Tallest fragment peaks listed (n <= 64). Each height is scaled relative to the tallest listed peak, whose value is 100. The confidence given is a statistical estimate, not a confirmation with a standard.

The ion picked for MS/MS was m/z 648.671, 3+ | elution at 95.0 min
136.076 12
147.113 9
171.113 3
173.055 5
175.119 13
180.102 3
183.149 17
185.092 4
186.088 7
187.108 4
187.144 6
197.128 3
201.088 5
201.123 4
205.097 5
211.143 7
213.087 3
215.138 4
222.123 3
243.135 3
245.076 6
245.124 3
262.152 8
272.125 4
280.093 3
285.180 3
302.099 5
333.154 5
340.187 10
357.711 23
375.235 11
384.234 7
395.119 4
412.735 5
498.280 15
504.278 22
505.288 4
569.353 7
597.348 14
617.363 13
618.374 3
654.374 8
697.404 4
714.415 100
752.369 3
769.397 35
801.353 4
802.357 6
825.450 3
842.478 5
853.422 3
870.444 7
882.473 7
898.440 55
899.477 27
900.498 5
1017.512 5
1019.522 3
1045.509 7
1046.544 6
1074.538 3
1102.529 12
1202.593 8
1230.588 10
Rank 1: RVQNVGDEFGQPIEISR
Chance of being right: 0.99
Mods: none | Formula: C83H134N26O28 | Cleavages seen: 14 of 16 | From protein: Putative aminopeptidase W07G4.4 (lap-2, Q27245) | Location: 414-430 | Protein's organism: Caenorhabditis elegans | Neutral mass: 1942.991 Da | Order not shown by the fragments: R1-Q3
Assigned peaks: internal-GD at 173.055, y1 at 175.119, internal-PI-CO at 183.149, internal-GQ at 186.088, internal-IS at 201.123, internal-FG at 205.097, internal-PI at 211.143, internal-IE-CO at 215.138, internal-IE at 243.135, internal-DE at 245.076, y2-NH3 at 245.124, y2 at 262.152, internal-VGD at 272.125, internal-GDE at 302.099, internal-FGQ at 333.154, internal-PIE at 340.187, y6++ at 357.711, y3 at 375.235, b3 at 384.234, y7-H2O++ at 412.735, b4 at 498.280, y4 at 504.278, a5 at 569.353, b5 at 597.348, y5 at 617.363, b6 at 654.374, y6 at 714.415, b7-NH3 at 752.369, b7 at 769.397, y7-NH3 at 825.450, y7 at 842.478, a8 at 870.444, y8-NH3 at 882.473, b8 at 898.440, a9 at 1017.512, b9 at 1045.509, a10 at 1074.538, b10 at 1102.529, a11 at 1202.593, b11 at 1230.588

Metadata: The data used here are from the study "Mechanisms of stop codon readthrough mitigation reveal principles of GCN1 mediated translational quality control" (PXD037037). The study's record names Caenorhabditis elegans and Homo sapiens. Proteolysis was carried out with trypsin. Instrument: Q Exactive HF; fragmentation: HCD.